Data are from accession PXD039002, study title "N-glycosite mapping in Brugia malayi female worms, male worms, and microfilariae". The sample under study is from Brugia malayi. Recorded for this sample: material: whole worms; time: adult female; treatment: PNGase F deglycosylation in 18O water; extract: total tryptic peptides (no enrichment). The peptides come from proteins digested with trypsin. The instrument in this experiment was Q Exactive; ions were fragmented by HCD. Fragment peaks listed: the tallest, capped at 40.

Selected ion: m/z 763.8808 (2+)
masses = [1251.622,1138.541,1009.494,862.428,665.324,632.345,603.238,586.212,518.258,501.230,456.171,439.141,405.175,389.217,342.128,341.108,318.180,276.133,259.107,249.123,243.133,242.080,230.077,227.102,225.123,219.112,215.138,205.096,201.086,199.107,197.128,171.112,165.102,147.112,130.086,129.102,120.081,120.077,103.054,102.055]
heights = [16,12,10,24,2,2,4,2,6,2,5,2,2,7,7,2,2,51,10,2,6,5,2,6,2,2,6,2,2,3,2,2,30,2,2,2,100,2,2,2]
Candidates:
1. FQIEFPEDNFLK: 0.90
Modified residues: none
Molecular formula: C73H103N15O21
Calculated monoisotopic mass: 1525.7453 Da
Intensity explained: 82%
Backbone bonds with an ion: 5 of 11
Source protein: DnaJ protein, putative (Bma-dnj-19, A0A4E9FHB4)
Taxon: Brugia malayi
Precursor neutral mass: 1525.747 Da
Residues the ladder does not order: F1-Q2, P6-L11
Peak annotations: immonium E 102.055 | immonium F 120.081 | y(1)-18 129.102 | y(1)-17 130.086 | y(1) 147.112 | int PE-28 199.107 | int IE-28 215.138 | int IE-18 225.123 | int PE 227.102 | int DN 230.077 | int IE 243.133 | b(2)-17 259.107 | b(2) 276.133 | int PED 342.128 | b(3) 389.217 | int PEDN 456.171 | b(4)-17 501.230 | b(4) 518.258 | int PEDNF 603.238 | b(5) 665.324 | y(7) 862.428 | y(8) 1009.494 | y(9) 1138.541 | y(10) 1251.622